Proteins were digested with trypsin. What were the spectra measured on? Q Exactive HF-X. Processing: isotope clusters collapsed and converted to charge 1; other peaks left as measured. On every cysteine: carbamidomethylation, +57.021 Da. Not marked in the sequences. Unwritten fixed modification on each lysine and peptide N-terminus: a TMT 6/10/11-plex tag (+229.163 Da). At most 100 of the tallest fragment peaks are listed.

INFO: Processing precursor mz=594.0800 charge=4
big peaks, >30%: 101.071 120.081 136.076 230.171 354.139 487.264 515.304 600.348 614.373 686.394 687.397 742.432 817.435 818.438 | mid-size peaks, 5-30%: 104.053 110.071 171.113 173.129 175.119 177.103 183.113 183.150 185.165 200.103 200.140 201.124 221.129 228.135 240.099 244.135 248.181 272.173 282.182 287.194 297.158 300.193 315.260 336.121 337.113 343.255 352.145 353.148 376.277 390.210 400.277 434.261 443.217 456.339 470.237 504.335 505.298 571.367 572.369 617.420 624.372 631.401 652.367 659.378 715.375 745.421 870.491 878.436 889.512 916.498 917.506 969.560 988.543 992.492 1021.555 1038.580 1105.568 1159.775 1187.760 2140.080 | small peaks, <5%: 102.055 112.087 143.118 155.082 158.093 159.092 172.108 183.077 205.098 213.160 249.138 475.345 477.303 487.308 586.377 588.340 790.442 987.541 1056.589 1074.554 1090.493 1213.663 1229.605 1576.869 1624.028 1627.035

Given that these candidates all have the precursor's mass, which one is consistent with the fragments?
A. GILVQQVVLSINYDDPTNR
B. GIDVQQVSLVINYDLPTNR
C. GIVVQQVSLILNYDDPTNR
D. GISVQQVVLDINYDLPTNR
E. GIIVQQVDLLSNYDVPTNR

B fits best.

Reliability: secure
Ions assigned: [(515.304, "b3"), (230.171, "tag ion"), (487.264, "y4"), (614.373, "b4"), (742.432, "b5"), (101.071, "Imm-Q"), (600.348, "y5"), (136.076, "Imm-Y"), (870.491, "b6"), (175.119, "y1"), (1038.580, "b8-H2O"), (715.375, "y6"), (470.237, "y4-NH3"), (300.193, "int. VSL"), (244.135, "y4^2+"), (390.210, "y3"), (969.560, "b7"), (400.277, "b2"), (878.436, "y7"), (1105.568, "y9"), (282.182, "int. VSL-H2O"), (287.194, "b1"), (1056.589, "b8"), (158.093, "y1-NH3"), (487.308, "a3"), (112.087, "Imm-R-NH3"), (586.377, "a4")]